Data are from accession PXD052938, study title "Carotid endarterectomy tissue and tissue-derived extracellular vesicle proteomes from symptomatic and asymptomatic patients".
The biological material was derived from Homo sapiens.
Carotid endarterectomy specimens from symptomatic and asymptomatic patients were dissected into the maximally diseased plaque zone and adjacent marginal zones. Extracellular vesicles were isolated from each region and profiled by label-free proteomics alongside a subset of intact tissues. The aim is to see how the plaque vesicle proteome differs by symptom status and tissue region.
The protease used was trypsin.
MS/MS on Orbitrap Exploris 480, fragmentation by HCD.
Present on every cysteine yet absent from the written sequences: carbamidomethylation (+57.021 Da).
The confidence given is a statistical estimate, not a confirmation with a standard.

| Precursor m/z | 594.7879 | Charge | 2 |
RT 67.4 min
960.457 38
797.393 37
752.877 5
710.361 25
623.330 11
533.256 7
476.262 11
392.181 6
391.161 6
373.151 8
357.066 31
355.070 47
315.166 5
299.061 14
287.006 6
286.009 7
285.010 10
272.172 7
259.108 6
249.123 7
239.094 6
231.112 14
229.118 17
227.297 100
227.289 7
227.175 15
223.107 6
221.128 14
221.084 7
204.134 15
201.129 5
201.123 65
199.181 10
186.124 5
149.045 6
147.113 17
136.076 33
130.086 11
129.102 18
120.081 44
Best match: DIYSSFGFPR, probability 0.99
Molecular formula: C56H77N13O16
Calculated monoisotopic mass: 1187.5611 Da
Intensity explained: 42%
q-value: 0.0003
Protein: Interstitial collagenase (MMP1, P03956)
Taxon: Homo sapiens
Measured neutral mass: 1187.561 Da
Stretches of unproven order: D1-I2, G7-F8, P9-R10
Peak assignments: {"y2": 272.172, "y4": 476.262, "y5": 623.330, "y6": 710.361, "y7": 797.393, "y8": 960.457, "b2": 229.118, "b3": 392.181, "a2": 201.123, "immonium F": 120.081, "immonium Y": 136.076}